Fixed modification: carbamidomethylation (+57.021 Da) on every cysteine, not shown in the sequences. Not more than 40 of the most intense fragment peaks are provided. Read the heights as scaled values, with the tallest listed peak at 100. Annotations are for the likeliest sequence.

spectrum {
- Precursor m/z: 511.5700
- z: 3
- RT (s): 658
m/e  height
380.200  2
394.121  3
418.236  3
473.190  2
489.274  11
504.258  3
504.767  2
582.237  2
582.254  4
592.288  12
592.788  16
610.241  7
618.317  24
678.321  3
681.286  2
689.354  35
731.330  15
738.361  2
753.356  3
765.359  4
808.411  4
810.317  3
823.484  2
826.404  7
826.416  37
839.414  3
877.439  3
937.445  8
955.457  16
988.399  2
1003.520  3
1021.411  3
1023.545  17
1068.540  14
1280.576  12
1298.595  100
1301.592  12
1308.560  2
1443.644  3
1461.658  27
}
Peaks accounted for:
m/z 418.24: y4
m/z 489.27: y5
m/z 618.32: y6
m/z 689.35: y7
m/z 826.42: y8
m/z 955.46: y9
m/z 1068.54: y10
m/z 592.29: y11++
m/z 1298.60: y12
m/z 1461.66: y13
m/z 731.33: y13++
m/z 808.41: y8-H2O
m/z 937.45: y9-H2O
m/z 1280.58: y12-H2O
m/z 1443.64: y13-H2O
m/z 394.12: internal YDD
m/z 473.19: internal DDLE
m/z 592.79: y11++ isotope
Proposed sequence: AYDDLEHAEAATAR
Est. probability: 99%
Other contenders: -
Modifications: none
Elemental formula: C64H97N19O25
Monoisotopic mass: 1531.6903 Da
Precursor mass error: -1.4 ppm
Share of listed intensity explained: 79%
Protein: DNA repair protein RecN (Amuc_0877, B2UQH5)

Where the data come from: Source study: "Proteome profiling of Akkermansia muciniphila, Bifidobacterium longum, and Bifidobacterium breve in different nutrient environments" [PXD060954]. The sample derives from Akkermansia muciniphila ATCC BAA-835. Sample conditions: strain: ATCC BAA-835; treatment: monoculture; medium: BHI base medium; material: cell pellet; time: 24 h. Peptides were generated by digestion with trypsin. MS/MS acquired on timsTOF Pro.